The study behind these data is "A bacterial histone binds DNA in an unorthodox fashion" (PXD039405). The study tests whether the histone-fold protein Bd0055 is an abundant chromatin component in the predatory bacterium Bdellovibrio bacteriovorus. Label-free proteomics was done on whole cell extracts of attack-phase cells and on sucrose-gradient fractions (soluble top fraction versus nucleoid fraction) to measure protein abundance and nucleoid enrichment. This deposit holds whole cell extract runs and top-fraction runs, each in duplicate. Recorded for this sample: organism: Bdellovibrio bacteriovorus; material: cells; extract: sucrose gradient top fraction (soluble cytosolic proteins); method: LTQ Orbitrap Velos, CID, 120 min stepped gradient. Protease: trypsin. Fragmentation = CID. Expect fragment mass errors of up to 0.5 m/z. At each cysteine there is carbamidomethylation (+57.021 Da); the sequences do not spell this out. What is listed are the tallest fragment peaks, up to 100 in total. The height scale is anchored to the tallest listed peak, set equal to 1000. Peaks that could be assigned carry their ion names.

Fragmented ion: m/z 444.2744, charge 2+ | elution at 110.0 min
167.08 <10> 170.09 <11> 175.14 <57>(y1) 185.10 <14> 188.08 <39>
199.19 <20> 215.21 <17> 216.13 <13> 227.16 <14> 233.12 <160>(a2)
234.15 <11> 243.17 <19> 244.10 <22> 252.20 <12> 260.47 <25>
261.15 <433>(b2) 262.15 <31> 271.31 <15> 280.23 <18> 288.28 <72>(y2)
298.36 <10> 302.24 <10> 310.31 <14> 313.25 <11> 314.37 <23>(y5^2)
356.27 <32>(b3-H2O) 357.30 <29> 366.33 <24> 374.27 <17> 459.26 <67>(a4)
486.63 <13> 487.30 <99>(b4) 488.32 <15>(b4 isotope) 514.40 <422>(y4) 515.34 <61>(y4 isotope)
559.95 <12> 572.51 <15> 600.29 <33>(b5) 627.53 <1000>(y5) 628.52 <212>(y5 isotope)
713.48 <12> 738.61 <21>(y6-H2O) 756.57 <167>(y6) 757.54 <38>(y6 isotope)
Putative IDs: {"MELIIIR": "firm"}
Modified residues: none
Chemical formula: C40H74N10O10S
Theoretical neutral mass: 886.5310 Da
Explained intensity: 86%
Bonds covered: 6 of 6
Measured neutral mass: 886.534 Da